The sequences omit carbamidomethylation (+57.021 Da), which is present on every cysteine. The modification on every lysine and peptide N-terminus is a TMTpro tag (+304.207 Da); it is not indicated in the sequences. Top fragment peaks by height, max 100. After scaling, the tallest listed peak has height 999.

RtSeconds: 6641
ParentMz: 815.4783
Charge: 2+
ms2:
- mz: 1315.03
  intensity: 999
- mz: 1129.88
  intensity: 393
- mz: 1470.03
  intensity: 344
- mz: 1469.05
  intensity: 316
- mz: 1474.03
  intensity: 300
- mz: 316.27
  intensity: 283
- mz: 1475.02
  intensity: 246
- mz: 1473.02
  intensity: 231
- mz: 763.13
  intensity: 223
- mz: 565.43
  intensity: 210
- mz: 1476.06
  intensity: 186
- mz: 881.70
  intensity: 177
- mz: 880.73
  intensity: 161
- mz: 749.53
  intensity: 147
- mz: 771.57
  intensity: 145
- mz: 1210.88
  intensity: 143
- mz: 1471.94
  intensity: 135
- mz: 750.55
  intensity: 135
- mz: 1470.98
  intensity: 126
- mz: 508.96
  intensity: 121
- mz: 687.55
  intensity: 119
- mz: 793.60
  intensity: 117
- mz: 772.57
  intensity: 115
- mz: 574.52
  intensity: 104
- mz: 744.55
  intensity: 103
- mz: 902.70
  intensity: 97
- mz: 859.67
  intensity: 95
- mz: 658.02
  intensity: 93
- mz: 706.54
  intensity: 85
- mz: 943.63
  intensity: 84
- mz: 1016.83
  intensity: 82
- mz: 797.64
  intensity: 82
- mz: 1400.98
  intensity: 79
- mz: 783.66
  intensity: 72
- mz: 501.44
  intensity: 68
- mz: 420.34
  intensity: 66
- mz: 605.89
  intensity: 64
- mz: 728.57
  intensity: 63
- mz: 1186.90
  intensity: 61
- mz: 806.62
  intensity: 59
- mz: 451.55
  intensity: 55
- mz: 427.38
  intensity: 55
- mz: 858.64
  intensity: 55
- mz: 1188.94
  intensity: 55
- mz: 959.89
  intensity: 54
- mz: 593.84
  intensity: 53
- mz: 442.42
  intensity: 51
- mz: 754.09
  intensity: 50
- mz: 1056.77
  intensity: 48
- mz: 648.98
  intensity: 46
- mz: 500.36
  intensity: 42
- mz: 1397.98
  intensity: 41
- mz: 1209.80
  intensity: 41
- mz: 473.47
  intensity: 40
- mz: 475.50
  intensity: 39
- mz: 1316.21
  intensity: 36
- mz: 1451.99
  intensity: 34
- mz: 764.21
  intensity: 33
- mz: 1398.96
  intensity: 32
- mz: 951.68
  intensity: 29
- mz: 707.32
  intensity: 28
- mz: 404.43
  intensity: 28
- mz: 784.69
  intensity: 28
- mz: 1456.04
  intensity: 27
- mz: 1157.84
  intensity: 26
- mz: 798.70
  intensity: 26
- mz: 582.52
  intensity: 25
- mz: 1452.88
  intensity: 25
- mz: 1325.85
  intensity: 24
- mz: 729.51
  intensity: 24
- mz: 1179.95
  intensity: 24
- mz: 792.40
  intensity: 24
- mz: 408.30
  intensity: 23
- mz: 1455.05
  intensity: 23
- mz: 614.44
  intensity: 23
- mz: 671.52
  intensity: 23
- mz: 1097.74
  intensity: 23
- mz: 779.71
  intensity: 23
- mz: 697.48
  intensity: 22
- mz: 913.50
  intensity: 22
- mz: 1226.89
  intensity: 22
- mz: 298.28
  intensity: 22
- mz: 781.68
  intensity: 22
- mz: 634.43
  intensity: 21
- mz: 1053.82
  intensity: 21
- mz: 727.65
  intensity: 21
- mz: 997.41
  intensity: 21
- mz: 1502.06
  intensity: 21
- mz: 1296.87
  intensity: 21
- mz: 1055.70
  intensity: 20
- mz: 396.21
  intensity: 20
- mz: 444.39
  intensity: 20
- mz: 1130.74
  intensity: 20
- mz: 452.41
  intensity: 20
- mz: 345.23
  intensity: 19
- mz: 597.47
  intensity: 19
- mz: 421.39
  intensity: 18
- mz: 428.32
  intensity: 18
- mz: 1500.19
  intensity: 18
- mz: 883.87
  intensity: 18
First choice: VAVLGASGGIGQPLS (0.99)
Modifications: only the fixed ones; Monoisotopic mass: 1628.9422 Da; Share of listed intensity explained: 36%; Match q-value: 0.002; Species: Homo sapiens; Observed mass: 1628.942 Da; Peptide ends: one end was not made by the enzyme; Order not shown by the fragments: A6-S7, P13-S15
What each peak is: 1315.03 b12+; 1129.88 b10+; 316.27 y3+; 687.55 b4+; 574.52 b3+; 744.55 b5+; 902.70 b7+; 943.63 y11+; 1016.83 b9+; 797.64 b6-H2O+; 501.44 y5+; 728.57 y8+; 1186.90 b11+; 806.62 prec-H2O++; 427.38 y4-NH3+; 1056.77 y12+; 1209.80 y14-NH3+; 475.50 b2+; 1316.21 b12+ isotope; 404.43 b1+; 798.70 b6-H2O+ isotope; 729.51 y8+ isotope; 614.44 y6+; 671.52 y7+; 1226.89 y14+; 298.28 y3-H2O+; 1296.87 b12-H2O+; 444.39 y4+; 1130.74 b10+ isotope; 597.47 y6-NH3+; 428.32 y4-NH3+ isotope

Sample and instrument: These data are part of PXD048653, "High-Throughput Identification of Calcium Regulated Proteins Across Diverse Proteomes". This sample is of Homo sapiens origin. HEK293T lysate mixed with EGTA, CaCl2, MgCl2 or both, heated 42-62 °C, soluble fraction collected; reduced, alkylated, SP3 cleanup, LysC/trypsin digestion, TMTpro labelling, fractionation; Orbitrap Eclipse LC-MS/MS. Experimental condition: strain: HEK293T; material: cell lysate, soluble fraction after heating; treatment: thermal gradient 42-62 °C (PISA). Proteins were cut into peptides with trypsin. Instrument = Orbitrap Eclipse; fragmentation = CID. Low-resolution MS/MS; allow 0.5 m/z on fragment masses.